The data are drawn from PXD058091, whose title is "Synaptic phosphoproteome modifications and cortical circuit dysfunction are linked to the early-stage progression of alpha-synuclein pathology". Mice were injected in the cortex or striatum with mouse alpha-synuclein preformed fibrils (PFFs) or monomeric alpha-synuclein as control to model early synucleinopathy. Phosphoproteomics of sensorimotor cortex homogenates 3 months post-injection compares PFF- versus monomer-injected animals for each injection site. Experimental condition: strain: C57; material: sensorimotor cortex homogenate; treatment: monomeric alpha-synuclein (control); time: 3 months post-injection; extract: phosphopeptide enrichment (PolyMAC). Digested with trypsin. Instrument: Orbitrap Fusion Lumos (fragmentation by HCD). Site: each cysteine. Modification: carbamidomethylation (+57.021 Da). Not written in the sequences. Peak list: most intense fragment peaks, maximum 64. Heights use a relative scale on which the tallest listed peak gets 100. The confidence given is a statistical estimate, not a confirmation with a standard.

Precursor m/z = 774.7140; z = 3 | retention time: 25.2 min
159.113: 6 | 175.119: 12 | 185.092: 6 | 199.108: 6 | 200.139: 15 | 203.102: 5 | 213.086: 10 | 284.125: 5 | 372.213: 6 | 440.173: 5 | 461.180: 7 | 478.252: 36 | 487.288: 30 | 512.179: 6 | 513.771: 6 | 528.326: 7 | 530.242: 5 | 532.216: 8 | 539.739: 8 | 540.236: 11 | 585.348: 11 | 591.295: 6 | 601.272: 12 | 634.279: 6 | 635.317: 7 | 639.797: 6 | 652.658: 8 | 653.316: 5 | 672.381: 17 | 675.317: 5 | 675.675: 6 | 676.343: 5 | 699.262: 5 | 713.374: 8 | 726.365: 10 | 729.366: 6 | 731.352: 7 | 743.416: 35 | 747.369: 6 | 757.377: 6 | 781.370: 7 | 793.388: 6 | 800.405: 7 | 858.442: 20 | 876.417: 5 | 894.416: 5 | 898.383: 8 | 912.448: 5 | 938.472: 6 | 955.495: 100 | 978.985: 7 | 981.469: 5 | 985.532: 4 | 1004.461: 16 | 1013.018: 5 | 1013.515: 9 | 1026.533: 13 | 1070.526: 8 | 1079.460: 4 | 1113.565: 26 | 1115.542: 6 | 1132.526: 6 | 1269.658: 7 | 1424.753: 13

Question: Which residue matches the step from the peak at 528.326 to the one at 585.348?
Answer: The spacing comes out at 57.022. That corresponds to glycine (G), residue mass 57.021.

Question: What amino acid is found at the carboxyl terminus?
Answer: R (arginine).

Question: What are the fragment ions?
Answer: 175.119 is y1 | 528.326 is y4 | 585.348 is y5 | 672.381 is y6 | 743.416 is y7 | 372.213 is y7^2 | 858.442 is y8 | 955.495 is y9 | 478.252 is y9^2 | 1026.533 is y10 | 513.771 is y10^2 | 1113.565 is y11 | 1424.753 is y14 | 200.139 is b2 | 898.383 is b8 | 938.472 is y9-17 | 1004.461 is y19-18^2 | 1013.018 is y20-98^2 | 729.366 is b7-98 | 800.405 is b8-98 | 1079.460 is b10-17 | 539.739 is b10-18^2 | 540.236 is b10-17^2 | 639.797 is b12-18^2 | 1269.658 is b13-98 | 675.317 is b13-18^2 | 185.092 is int. PD-28 | 199.108 is int. PT | 213.086 is int. PD | 284.125 is int. APD | 1013.515 is y20-98^2+i

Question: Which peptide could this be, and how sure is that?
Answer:
1. AKPS(ph)PEHAPTISAPDASGPQKR, 99%

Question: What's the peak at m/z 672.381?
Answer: m/z: 672.381 | Ion: y6 | Description: the last 6 residues (SGPQKR), charge 1+